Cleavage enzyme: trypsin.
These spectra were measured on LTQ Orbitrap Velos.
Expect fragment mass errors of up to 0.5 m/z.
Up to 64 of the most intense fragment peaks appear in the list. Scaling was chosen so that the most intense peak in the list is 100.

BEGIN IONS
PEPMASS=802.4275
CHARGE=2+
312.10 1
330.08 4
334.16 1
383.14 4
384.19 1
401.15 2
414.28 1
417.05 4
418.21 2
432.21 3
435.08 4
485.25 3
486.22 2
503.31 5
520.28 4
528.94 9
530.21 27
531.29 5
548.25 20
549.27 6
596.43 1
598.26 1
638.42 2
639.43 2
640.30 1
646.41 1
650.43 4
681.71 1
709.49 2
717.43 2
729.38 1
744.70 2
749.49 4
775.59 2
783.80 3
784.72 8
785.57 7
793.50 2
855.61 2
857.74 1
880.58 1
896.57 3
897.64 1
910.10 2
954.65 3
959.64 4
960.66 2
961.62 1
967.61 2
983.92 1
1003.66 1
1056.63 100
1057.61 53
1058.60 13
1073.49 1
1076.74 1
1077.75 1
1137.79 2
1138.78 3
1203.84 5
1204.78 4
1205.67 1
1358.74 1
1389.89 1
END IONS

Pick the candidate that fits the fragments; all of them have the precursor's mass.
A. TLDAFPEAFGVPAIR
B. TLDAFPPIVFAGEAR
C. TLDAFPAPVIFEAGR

The peptide is TLDAFPPIVFAGEAR (B). The matched b and y ions number 8 for A, 15 for B and 9 for C.

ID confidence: high
Matched peaks:
b4-H2O: 383.14
b4-H2O isotope: 384.19
y4: 432.21
y5-H2O: 485.25
y5: 503.31
a5: 520.28
y10 2+: 528.94
b5-H2O: 530.21
b5: 548.25
b5 isotope: 549.27
y6: 650.43
y7: 749.49
prec-H2O 2+: 793.50
b9: 954.65
y9: 959.64
y9 isotope: 960.66
y10: 1056.63
y10 isotope: 1057.61
y11: 1203.84
y11 isotope: 1204.78
b13: 1358.74